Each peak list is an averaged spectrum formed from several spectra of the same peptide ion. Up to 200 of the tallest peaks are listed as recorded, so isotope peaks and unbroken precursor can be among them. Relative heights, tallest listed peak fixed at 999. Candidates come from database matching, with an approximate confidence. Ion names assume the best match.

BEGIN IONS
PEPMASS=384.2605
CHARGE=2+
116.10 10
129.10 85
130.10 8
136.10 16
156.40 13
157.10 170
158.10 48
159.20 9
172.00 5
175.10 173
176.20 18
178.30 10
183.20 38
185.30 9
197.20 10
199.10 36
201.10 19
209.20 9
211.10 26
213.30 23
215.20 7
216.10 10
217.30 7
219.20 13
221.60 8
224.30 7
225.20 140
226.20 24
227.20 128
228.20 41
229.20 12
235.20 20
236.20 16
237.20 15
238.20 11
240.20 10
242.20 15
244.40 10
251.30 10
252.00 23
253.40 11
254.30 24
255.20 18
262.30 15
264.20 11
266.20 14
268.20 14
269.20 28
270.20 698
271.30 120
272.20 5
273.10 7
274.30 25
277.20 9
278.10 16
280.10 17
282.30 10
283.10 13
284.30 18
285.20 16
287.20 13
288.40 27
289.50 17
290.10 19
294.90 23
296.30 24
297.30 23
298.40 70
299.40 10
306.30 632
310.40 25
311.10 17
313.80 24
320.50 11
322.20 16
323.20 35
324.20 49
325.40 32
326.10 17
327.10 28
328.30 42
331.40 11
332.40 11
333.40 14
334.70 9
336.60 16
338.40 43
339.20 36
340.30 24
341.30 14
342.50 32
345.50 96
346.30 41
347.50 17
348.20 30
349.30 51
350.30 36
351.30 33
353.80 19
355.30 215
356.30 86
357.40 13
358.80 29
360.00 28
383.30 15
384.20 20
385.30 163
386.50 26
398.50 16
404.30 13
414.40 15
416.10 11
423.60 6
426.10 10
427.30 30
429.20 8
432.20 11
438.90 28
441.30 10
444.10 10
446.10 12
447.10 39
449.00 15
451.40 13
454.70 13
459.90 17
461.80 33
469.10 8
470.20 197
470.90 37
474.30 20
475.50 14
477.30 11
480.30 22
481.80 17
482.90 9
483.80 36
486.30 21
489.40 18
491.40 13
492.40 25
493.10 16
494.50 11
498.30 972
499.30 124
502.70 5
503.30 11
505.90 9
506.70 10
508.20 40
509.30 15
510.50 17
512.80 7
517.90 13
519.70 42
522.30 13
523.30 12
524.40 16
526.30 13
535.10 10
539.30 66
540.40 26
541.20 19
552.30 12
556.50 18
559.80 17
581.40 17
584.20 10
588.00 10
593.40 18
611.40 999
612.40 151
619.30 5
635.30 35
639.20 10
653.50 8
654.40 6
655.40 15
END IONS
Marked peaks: y1 +R 175.10, y4 +LPL 498.30, y5 +I 611.40, y5++ 306.30, b2 +GV 157.10, b3 +I 270.20, a2 129.10, a4 355.30, y4 isotope 499.30, y5 isotope 612.40
Proposed peptide: GVILPLR (85%)
Modifications: none | Theoretical neutral mass: 766.5065 Da | Residues whose order the peaks leave open: G1-V2, L4-L6

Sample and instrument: The sample comes from Escherichia coli. Fragmented using CID. The fragment scans are low resolution (about ±0.5 m/z).